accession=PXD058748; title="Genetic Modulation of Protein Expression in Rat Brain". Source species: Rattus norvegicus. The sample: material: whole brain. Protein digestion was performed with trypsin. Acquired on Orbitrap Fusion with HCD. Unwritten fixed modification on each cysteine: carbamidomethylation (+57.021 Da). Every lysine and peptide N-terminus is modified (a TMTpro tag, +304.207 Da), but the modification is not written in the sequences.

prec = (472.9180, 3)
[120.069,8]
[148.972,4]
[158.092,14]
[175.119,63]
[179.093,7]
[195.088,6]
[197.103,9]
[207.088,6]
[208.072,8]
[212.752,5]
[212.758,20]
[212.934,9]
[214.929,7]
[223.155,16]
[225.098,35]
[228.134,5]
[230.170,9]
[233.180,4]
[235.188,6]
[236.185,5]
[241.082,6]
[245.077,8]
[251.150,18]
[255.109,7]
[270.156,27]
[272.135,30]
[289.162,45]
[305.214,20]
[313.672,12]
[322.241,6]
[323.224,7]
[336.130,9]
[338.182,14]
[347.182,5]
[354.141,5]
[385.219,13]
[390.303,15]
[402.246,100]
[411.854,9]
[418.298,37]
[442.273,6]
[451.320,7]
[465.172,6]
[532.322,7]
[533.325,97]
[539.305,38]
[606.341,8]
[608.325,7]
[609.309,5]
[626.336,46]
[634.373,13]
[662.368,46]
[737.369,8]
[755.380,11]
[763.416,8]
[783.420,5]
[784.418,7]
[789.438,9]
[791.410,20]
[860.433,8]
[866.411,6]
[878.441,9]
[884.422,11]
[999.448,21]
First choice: LDEESHINR [0.99]
PTMs: only the fixed ones; Precursor mass error: -0.5 ppm; Cleavages seen: 8 of 8; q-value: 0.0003; Protein: Voltage-dependent R-type calcium channel subunit alpha-1E (Cacna1e, Q07652); Position in protein: 1586-1594; Residues the ladder does not order: none
Fragment matches: 175.119 y1 | 289.162 y2 | 402.246 y3 | 539.305 y4 | 270.156 y4 2+ | 626.336 y5 | 313.672 y5 2+ | 755.380 y6 | 884.422 y7 | 999.448 y8 | 418.298 b1 | 533.325 b2 | 662.368 b3 | 791.410 b4 | 878.441 b5 | 158.092 y1-NH3 | 272.135 y2-NH3 | 385.219 y3-NH3 | 608.325 y5-H2O | 609.309 y5-NH3 | 737.369 y6-H2O | 866.411 y7-H2O | 860.433 b5-H2O | 390.303 a1 | 634.373 a3 | 763.416 a4 | 197.103 int SH-CO | 207.088 int SH-H2O | 223.155 int HI-CO | 225.098 int SH | 228.134 int IN | 245.077 int DE | 251.150 int HI | 336.130 int ESH-H2O | 338.182 int SHI | 354.141 int ESH | 305.214 whole tag